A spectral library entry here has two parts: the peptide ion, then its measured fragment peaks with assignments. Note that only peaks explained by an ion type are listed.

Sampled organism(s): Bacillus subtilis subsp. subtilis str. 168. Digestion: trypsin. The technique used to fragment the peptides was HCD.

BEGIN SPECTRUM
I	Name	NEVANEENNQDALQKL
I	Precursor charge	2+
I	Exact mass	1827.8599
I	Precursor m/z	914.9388
244.092; 10000 b2
343.160; 5757 b3
216.097; 3677 a2
260.196; 3574 y2
226.081; 1753 b2-H2O
1043.561; 995 y9
687.392; 938 y6
102.055; 903 immonium E
1486.692; 834 y13
1172.590; 732 y10
572.371; 730 y5
370.244; 708 y3-H2O
1469.698; 665 y13-NH3
1415.689; 612 y12
101.071; 561 immonium Q
315.164; 540 a3
388.253; 524 y3
501.341; 484 y4
END SPECTRUM
Assignment confidence: almost certain

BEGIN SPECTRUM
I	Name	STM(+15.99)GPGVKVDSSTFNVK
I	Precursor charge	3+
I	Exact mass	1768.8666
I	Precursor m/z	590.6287
129.102; 10000 y1-H2O
120.080; 3577 immonium F
897.426; 3503 y8
161.091; 3269 a2
717.879; 3245 y14++
996.495; 3157 y9
147.112; 2998 y1
782.401; 2294 y7
130.086; 2235 y1-NH3
155.081; 2228 GP internal
189.086; 2223 b2
1124.584; 1893 y10
186.123; 1844 NV-CO internal
246.180; 1709 y2
689.371; 1664 y13++
360.223; 1559 y3
608.338; 1466 y5
507.293; 1453 y4
262.117; 1256 FN internal
311.168; 1207 GPGV internal
791.400; 1191 y15++
343.197; 1174 y3-NH3
212.102; 1136 GPG internal
171.075; 1124 b2-H2O
127.086; 1114 GP-CO internal
254.149; 1080 y4++
759.393; 1071 y15-CH4SO++
695.368; 1050 y6
205.064; 972 M(+15.99)G internal
562.798; 948 y10++
177.069; 789 M(+15.99)G-CO internal
187.107; 720 VD-CO internal
228.169; 653 y2-H2O
157.096; 626 GV internal
879.410; 569 y8-H2O
214.117; 556 NV internal
318.110; 537 b3-H2O
708.873; 526 y14-H2O++
363.163; 503 TFN internal
215.102; 462 VD internal
104.052; 454 immonium M
382.244; 451 PGVK internal
359.136; 448 M(+15.99)GPG internal
END SPECTRUM
Assignment confidence: almost certain